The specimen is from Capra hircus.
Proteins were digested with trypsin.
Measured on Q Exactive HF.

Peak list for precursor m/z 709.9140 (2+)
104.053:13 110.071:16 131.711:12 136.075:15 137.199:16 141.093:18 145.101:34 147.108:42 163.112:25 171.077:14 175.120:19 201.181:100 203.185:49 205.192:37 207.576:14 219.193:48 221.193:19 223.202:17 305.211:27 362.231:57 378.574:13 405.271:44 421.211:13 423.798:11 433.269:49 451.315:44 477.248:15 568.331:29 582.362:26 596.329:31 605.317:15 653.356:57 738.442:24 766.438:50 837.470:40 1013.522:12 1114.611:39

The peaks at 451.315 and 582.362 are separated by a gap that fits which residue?
The gap amounts to 131.047; the matching residue is methionine (M) at residue mass 131.040.

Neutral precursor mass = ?
1417.813 Da; that is (m/z − 1.00728) times 2.

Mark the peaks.
y1: 451.315
y2: 582.362
b1: 362.231
b2: 433.269
b3: 596.329
b4: 653.356
b5: 766.438
b6: 837.470
a2: 405.271
a3: 568.331
a5: 738.442
imm. M: 104.053
imm. Y: 136.075
cleaved tag: 305.211

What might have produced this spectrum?
(itraq8)-GAYGLAMK(itraq8), 0.99

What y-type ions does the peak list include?
y1 and y2.